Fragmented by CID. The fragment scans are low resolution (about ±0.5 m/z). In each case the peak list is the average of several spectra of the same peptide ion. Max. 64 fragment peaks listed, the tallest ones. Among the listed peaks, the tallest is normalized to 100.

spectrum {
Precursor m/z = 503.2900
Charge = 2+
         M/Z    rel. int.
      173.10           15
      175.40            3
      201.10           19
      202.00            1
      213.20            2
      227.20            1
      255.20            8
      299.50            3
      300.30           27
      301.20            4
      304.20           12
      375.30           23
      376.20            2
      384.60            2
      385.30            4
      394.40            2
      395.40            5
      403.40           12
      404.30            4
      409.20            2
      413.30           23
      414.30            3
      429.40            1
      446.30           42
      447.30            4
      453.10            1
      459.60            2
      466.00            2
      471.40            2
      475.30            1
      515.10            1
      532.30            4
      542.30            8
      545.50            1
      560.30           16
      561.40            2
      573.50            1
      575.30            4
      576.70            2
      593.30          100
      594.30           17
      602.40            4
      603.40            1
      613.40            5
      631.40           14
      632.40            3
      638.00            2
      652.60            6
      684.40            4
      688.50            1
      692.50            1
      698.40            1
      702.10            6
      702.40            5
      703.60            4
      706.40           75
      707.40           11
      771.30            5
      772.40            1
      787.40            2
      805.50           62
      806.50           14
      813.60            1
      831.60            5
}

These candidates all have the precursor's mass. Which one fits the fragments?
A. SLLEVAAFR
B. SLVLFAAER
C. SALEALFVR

B, i.e. SLVLFAAER.

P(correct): 0.99
Fragment ions:
304.20 → y2 +ER
375.30 → y3 +A
446.30 → y4 +A
593.30 → y5 +F
706.40 → y6 +L
805.50 → y7 +V
403.40 → y7++
201.10 → b2 +SL
300.30 → b3 +V
413.30 → b4 +L
560.30 → b5 +F
631.40 → b6 +A
702.40 → b7 +A
831.60 → b8 +E
575.30 → y5-H2O
395.40 → b4-H2O
542.30 → b5-H2O
613.40 → b6-H2O
684.40 → b7-H2O
173.10 → a2
385.30 → a4
376.20 → y3 isotope
414.30 → b4 isotope
447.30 → y4 isotope
561.40 → b5 isotope
594.30 → y5 isotope
632.40 → b6 isotope
707.40 → y6 isotope
806.50 → y7 isotope